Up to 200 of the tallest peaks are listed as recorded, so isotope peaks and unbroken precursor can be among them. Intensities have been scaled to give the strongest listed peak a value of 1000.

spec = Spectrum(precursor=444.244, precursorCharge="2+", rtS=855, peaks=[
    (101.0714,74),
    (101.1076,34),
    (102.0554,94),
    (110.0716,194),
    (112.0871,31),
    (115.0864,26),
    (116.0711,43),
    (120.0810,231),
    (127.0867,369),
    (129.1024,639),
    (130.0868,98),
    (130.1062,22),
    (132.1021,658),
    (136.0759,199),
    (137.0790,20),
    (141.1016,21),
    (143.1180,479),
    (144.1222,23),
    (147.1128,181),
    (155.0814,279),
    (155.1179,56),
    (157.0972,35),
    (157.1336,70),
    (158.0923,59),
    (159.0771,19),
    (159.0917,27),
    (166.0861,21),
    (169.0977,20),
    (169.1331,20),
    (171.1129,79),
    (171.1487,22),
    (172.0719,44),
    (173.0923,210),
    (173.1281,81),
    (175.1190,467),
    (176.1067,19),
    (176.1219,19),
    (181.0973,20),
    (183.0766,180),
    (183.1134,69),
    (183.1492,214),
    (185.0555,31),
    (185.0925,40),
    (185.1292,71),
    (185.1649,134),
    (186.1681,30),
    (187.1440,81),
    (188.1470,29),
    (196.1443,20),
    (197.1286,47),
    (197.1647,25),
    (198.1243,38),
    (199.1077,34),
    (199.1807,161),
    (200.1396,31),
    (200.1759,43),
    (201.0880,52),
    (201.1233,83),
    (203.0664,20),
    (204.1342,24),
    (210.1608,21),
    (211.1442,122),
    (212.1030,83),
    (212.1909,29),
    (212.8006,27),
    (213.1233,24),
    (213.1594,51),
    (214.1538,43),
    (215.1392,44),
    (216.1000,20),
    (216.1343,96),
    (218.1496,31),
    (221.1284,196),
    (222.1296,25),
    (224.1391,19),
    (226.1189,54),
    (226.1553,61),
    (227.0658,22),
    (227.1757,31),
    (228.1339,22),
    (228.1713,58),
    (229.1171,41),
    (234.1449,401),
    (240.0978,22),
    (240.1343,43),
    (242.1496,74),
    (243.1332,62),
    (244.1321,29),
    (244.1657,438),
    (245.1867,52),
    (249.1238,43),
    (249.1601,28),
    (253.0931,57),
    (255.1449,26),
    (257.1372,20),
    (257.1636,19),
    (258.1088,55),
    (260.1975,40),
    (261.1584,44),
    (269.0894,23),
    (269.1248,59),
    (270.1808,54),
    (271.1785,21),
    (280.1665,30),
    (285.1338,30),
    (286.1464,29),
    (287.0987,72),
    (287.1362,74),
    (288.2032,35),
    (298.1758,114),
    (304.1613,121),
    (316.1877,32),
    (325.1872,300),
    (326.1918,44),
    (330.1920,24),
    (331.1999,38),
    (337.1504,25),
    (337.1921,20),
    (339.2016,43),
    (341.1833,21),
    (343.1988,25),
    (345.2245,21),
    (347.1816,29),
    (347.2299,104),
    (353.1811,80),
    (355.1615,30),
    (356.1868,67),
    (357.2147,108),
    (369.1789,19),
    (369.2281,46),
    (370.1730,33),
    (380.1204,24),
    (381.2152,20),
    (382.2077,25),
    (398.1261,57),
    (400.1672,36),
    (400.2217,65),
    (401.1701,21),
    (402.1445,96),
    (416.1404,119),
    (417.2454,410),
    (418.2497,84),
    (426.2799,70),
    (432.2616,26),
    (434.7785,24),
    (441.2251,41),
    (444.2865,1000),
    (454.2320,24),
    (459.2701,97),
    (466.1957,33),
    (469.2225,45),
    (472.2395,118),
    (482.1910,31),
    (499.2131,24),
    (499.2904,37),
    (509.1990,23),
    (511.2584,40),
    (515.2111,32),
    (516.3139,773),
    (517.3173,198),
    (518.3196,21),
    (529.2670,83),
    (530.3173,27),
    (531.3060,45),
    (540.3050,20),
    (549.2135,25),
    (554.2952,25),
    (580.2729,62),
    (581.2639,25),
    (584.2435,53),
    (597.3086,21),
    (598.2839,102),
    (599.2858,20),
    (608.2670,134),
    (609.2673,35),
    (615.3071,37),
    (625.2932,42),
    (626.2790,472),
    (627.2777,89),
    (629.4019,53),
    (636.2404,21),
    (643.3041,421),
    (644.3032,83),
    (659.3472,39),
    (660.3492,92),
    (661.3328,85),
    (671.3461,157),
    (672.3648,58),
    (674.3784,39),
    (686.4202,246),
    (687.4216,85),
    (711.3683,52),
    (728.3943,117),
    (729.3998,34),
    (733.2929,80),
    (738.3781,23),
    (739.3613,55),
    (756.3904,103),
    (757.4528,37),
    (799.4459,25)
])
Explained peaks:
y1 +L 132.1021
y2 +I 245.1867
b2 +KV 228.1713
b3 +E 357.2147
b4 +D 472.2395
b5 +G 529.2670
b6 +N 643.3041
b7 +I 756.3904
y2-H2O 227.1757
b2-H2O 210.1608
b2-NH3 211.1442
b3-H2O 339.2016
b4-H2O 454.2320
b6-H2O 625.2932
b6-NH3 626.2790
b7-H2O 738.3781
b7-NH3 739.3613
a1 101.1076
a2 200.1759
a6 615.3071
a7 728.3943
immonium E 102.0554
b6-NH3 iso1 627.2777
b6 iso1 644.3032
a7 iso1 729.3998
Peptide: KVEDGNIL
Match probability: 0.99
Intensity explained: 17% | Neutral mass: 886.473 Da | Peptide ends: one end was not made by the enzyme | Order not shown by the fragments: K1-V2

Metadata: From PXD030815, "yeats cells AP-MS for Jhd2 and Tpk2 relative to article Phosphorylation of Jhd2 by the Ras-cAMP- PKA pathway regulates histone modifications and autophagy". The analysed material came from Saccharomyces cerevisiae. Sample conditions: material: affinity-purified protein complexes from cell lysate; medium: YPD rich medium; time: grown to OD600 1.0; extract: anti-FLAG or IgG bead affinity purification, on-bead trypsin digest. Cleavage enzyme: trypsin. Peptides were fragmented with HCD and the spectra were recorded on Q Exactive HF.